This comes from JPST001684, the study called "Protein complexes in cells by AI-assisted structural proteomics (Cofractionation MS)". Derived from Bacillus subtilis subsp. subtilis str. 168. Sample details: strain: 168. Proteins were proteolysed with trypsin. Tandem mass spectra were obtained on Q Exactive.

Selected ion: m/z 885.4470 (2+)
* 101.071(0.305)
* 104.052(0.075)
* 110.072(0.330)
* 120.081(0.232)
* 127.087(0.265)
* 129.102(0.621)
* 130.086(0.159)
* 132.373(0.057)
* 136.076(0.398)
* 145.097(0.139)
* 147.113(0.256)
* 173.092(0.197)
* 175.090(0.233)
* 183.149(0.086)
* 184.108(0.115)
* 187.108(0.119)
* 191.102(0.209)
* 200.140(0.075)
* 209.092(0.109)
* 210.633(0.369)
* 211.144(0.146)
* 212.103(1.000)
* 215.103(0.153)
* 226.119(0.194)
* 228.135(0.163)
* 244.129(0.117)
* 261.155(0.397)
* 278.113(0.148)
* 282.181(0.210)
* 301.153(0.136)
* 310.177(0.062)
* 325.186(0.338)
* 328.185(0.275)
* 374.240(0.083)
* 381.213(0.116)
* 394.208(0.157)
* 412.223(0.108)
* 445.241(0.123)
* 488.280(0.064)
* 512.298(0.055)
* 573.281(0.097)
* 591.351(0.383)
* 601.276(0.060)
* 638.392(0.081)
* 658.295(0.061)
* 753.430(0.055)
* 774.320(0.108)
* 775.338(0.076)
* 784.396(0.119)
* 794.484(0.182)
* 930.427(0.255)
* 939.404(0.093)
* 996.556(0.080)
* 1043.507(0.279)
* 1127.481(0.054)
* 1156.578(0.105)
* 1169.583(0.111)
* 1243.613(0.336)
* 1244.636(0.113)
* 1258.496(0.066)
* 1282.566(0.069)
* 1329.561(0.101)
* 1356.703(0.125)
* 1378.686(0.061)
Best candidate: AMPNLSLIRPADGNETA 0.99
Modified residues: none | Monoisotopic mass: 1768.8778 Da | Mass error: +0.9 ppm | Share of listed intensity explained: 18% | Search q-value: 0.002 | Source protein: Transketolase (tkt, P45694) | Taxon: Bacillus subtilis | Neutral mass: 1768.879 Da | Cleavage: one end was not made by the enzyme
Peaks accounted for:
imm. M	104.052
y2-H2O	173.092
a2	175.090
y2	191.102
y8	774.320
y15++	784.396
y9	930.427
b9	996.556
y10	1043.507
y11	1156.578
y12	1243.613
y13	1356.703